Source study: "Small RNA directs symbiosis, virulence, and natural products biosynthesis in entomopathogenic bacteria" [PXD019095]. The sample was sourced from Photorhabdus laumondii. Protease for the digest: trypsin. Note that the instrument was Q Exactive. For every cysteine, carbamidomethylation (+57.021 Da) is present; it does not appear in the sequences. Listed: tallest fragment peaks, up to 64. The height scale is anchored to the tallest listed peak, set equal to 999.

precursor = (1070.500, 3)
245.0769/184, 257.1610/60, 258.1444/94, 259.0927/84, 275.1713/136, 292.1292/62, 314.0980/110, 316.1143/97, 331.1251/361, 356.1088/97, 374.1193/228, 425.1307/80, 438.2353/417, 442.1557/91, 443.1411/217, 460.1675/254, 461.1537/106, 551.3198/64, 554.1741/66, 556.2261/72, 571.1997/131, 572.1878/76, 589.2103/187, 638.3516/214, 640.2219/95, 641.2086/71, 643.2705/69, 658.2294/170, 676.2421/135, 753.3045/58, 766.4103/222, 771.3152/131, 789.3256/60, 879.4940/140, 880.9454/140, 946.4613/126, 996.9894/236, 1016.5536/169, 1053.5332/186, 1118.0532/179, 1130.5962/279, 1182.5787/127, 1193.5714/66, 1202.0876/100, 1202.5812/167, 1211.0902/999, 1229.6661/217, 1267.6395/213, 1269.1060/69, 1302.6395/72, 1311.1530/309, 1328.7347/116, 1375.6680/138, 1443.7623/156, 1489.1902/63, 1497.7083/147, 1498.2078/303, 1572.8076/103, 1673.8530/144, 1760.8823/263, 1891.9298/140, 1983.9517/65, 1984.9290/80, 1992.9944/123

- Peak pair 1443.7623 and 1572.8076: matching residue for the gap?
  The peaks are 129.0453 apart, matching glutamate (E) with residue mass 129.0426.

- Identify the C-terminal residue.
  Lysine, symbol K.

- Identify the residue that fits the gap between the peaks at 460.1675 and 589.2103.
  The observed gap, 129.0428, agrees with the residue mass of glutamate (E), 129.0426.

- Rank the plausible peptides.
  SQDEESIGEELTMSTEDVVNHIQSIYQK
How sure: very strong

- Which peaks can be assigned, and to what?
  y2: 275.1713
y3: 438.2353
y4: 551.3198
y5: 638.3516
y6: 766.4103
y7: 879.4940
y8: 1016.5536
y9: 1130.5962
y10: 1229.6661
y11: 1328.7347
y12: 1443.7623
y13: 1572.8076
y14: 1673.8530
y15: 1760.8823
y15++: 880.9454
y16: 1891.9298
y16++: 946.4613
y17++: 996.9894
y18++: 1053.5332
y19++: 1118.0532
y20++: 1182.5787
y21++: 1211.0902
y23++: 1311.1530
y24++: 1375.6680
y26++: 1497.7083
b3: 331.1251
b4: 460.1675
b5: 589.2103
b6: 676.2421
b7: 789.3256
y2-H2O: 257.1610
y2-NH3: 258.1444
y21-H2O++: 1202.0876
y21-NH3++: 1202.5812
y23-NH3++: 1302.6395
y26-NH3++: 1489.1902
b3-NH3: 314.0980
b4-H2O: 442.1557
b4-NH3: 443.1411
b5-H2O: 571.1997
b5-NH3: 572.1878
b6-H2O: 658.2294
b7-H2O: 771.3152
internal-DE: 245.0769
internal-EE: 259.0927
internal-YQ: 292.1292
internal-GEE: 316.1143
internal-DEE-H2O: 356.1088
internal-DEE: 374.1193
internal-DEES: 461.1537
y26++ iso1: 1498.2078